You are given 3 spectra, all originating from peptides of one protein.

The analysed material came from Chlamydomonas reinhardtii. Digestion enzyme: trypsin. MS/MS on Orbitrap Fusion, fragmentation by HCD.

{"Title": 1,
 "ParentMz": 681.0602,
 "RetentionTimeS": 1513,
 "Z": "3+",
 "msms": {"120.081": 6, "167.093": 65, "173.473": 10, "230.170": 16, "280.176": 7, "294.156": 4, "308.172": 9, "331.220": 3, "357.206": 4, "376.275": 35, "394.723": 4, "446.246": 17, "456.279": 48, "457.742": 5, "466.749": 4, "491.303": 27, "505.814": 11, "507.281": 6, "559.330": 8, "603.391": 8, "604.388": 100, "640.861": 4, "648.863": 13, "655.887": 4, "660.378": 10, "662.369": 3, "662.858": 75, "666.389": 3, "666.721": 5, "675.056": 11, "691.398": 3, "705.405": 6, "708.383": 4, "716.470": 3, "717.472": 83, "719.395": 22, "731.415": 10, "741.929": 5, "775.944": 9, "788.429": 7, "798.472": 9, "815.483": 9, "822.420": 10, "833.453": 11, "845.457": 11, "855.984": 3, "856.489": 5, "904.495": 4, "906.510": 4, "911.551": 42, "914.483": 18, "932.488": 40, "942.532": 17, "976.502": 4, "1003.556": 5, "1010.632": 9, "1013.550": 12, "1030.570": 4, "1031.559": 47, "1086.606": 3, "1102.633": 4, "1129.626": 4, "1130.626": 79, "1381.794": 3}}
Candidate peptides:
1) (tmt)-TDITAGGSVVH(cam)IIDK(tmt) (90%)
Ions assigned: 604.388 is y3 | 717.472 is y4 | 1130.626 is b10 | 662.858 is b11²⁺ | 456.279 is y5²⁺ | 1031.559 is b9 | 911.551 is y5 | 932.488 is b8 | 376.275 is y1 | 491.303 is y2 | 719.395 is b12²⁺ | 914.483 is b8-H2O | 446.246 is b2 | 230.170 is tag ion | 1013.550 is b9-H2O | 505.814 is y6²⁺ | 833.453 is b14²⁺ | 675.056 is p-H2O³⁺ | 845.457 is b7 | 731.415 is b5 | 660.378 is b4 | 775.944 is b13²⁺ | 798.472 is y13²⁺ | 308.172 is internal H(cam)I | 559.330 is b3 | 788.429 is b6 | 280.176 is internal H(cam)I-CO | 856.489 is y14²⁺ 13C | 741.929 is y12²⁺ | 294.156 is internal VH(cam) | 1102.633 is a10 | 904.495 is a8 | 655.887 is y10²⁺ | 331.220 is b1 | 855.984 is y14²⁺ | 691.398 is y11²⁺ | 1381.794 is y11

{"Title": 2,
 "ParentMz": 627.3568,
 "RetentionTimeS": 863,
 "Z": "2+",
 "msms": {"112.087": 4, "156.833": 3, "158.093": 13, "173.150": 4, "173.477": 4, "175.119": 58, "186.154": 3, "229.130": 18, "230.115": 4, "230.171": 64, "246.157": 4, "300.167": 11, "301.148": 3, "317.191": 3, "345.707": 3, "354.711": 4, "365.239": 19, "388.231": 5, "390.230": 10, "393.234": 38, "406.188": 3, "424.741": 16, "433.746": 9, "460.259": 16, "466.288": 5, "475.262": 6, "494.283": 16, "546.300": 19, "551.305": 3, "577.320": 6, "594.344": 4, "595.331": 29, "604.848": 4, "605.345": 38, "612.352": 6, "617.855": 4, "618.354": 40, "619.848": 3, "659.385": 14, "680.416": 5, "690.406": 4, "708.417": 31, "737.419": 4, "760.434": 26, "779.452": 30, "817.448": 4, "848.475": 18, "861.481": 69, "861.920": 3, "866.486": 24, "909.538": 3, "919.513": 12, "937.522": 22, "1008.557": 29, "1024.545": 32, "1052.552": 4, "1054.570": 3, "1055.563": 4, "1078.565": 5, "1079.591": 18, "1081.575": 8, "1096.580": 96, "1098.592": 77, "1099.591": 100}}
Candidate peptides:
1) (tmt)-YTTIASAAAR (99%)
Ions assigned: 861.481 is y9 | 230.171 is tag ion | 175.119 is y1 | 618.354 is p-H2O²⁺ | 393.234 is b1 | 708.417 is b4 | 779.452 is b5 | 1008.557 is b8 | 595.331 is b3 | 760.434 is y8 | 866.486 is b6 | 937.522 is b7 | 365.239 is a1 | 546.300 is y6 | 848.475 is b6-H2O | 1079.591 is b9 | 229.130 is y2-NH3 | 494.283 is b2 | 659.385 is y7 | 158.093 is y1-NH3 | 919.513 is b7-H2O | 300.167 is y3-NH3 | 577.320 is b3-H2O | 475.262 is y5 | 680.416 is a4 | 388.231 is y4 | 466.288 is a2 | 690.406 is b4-H2O | 112.087 is imm(R-NH3) | 246.157 is y2 | 230.115 is internal ASA | 317.191 is y3

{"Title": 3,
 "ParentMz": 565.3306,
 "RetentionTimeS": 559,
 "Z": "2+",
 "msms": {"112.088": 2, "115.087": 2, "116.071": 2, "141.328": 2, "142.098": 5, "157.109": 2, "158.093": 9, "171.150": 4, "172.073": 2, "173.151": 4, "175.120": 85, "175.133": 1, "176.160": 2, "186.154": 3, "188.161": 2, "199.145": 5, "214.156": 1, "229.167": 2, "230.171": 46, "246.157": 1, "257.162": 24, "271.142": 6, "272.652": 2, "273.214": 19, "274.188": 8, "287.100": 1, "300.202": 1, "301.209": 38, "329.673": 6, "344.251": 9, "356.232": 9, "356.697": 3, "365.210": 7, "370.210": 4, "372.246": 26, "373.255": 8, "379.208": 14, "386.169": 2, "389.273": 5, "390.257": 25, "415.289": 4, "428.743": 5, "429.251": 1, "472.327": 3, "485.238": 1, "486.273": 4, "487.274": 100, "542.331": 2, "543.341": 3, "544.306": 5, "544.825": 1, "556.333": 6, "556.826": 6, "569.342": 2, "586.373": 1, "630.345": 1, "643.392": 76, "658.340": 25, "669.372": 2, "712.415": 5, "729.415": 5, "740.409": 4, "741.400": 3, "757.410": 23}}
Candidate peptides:
1) (tmt)-AAN(deam)GNVVVR (99%)
Ions assigned: 487.274 is b3 | 175.120 is y1 | 643.392 is y6 | 230.171 is tag ion | 301.209 is b1 | 372.246 is b2 | 658.340 is b5 | 257.162 is y2-NH3 | 757.410 is b6 | 273.214 is a1 | 344.251 is a2 | 356.232 is y3-NH3 | 158.093 is y1-NH3 | 274.188 is y2 | 373.255 is y3 | 556.333 is p-H2O²⁺ | 271.142 is internal GNV | 729.415 is a6 | 199.145 is internal VV | 370.210 is internal GNVV | 171.150 is internal VV-CO | 741.400 is y7-NH3 | 472.327 is y4 | 569.342 is y5-NH3 | 157.109 is y1-H2O | 112.088 is imm(R-NH3) | 386.169 is internal N(deam)GNV | 172.073 is internal GN | 287.100 is internal N(deam)GN | 630.345 is a5 | 586.373 is y5

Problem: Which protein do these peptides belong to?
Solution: FAS1 domain-containing protein (CHLRE_12g492600v5, A8JDR9).

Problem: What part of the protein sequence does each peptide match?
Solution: AANGNVVVR (132-140), TDITAGGSVVHIIDK (151-165), YTTIASAAAR (171-180).

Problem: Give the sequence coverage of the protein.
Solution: They cover 34 of 521 residues (7%).